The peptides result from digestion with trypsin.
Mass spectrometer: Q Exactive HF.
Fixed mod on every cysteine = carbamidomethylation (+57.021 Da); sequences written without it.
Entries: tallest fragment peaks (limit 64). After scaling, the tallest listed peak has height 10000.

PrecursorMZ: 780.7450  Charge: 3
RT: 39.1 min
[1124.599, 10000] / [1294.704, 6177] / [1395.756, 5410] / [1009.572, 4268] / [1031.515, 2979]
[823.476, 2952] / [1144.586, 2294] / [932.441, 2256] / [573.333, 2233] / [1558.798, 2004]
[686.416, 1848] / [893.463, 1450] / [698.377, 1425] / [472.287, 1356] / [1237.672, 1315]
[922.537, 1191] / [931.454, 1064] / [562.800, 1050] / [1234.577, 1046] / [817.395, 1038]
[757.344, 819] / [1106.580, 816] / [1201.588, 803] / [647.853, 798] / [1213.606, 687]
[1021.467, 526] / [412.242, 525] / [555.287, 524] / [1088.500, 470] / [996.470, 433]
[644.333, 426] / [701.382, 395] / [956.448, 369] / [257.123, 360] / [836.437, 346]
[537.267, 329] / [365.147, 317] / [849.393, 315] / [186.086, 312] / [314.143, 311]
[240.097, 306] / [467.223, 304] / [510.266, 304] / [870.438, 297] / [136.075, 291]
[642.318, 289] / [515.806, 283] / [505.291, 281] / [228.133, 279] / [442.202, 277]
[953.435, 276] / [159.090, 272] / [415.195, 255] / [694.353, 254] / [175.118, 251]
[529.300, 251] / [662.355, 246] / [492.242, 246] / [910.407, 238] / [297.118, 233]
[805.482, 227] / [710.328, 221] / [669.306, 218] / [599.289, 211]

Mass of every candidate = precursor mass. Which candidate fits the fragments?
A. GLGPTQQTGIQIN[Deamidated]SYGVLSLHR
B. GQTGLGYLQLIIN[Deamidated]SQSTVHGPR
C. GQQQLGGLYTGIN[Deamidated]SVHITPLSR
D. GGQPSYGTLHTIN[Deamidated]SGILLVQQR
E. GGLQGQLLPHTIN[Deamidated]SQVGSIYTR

Answer: C
The b and y ion matches total 2 for A, 2 for B, 22 for C, 1 for D and 2 for E.

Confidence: 99%
Peak annotations: {"136.075": "immonium Y", "175.118": "y1", "186.086": "b2", "228.133": "y4-NH3^2", "257.123": "int QQ", "297.118": "b3-NH3", "314.143": "b3", "412.242": "y7^2", "442.202": "b4", "472.287": "y4", "505.291": "y9^2", "537.267": "b5-H2O", "555.287": "b5", "562.800": "y10^2", "573.333": "y5", "647.853": "y12^2", "686.416": "y6", "698.377": "y13^2", "823.476": "y7", "836.437": "y15^2", "893.463": "y17^2", "922.537": "y8", "1009.572": "y9", "1031.515": "b20-NH3^2", "1106.580": "y10-H2O", "1124.599": "y10", "1237.672": "y11", "1294.704": "y12", "1395.756": "y13", "1558.798": "y14"}